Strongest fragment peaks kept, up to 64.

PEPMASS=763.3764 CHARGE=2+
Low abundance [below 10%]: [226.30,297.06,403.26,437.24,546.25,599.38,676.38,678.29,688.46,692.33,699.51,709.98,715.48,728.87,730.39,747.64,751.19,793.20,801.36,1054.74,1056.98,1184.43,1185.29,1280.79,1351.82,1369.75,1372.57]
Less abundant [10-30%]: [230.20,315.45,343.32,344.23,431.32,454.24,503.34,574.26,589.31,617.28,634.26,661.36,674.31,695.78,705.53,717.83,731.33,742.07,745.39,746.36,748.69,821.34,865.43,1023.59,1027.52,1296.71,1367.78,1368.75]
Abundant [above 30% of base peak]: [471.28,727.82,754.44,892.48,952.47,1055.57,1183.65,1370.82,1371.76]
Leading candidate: [+229.1629]-IC[+57.0215]ASC[+57.0215]AYPQAR, very high, 99%
PTMs: a TMT 6/10/11-plex tag on the N-terminus, carbamidomethylation on C2 and carbamidomethylation on C5
Chemical formula: C61[13C]4H105N18[15N]O19S2
Monoisotopic mass: 1524.7380 Da
Error: +0.2 ppm
Share of listed intensity explained: 55%
Cleavages seen: 9 of 10
Species: Paratrimastix pyriformis
Precursor neutral mass: 1524.738 Da
Order not shown by the fragments: P8-Q9
Ions assigned: 1055.57 b7 | 1183.65 y10 | 754.44 prec-H2O 2+ | 892.48 b6 | 471.28 y4 | 952.47 y8 | 617.28 y5-NH3 | 1023.59 y9 | 343.32 b1 | 503.34 b2 | 705.53 y6 | 574.26 b3 | 454.24 y4-NH3 | 865.43 y7 | 1027.52 a7 | 821.34 b5 | 315.45 a1 | 661.36 b4 | 634.26 y5 | 1351.82 b10 | 546.25 a3 | 1280.79 b9 | 688.46 y6-NH3

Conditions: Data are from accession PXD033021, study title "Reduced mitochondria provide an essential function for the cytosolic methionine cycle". This one is from Paratrimastix pyriformis. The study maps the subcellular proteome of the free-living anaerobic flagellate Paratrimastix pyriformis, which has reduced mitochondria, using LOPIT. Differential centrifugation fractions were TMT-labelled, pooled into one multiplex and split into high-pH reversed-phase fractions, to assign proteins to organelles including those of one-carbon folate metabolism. The peptides result from digestion with trypsin. Acquisition: CID on Orbitrap Fusion. Fragment tolerance: 0.5 m/z.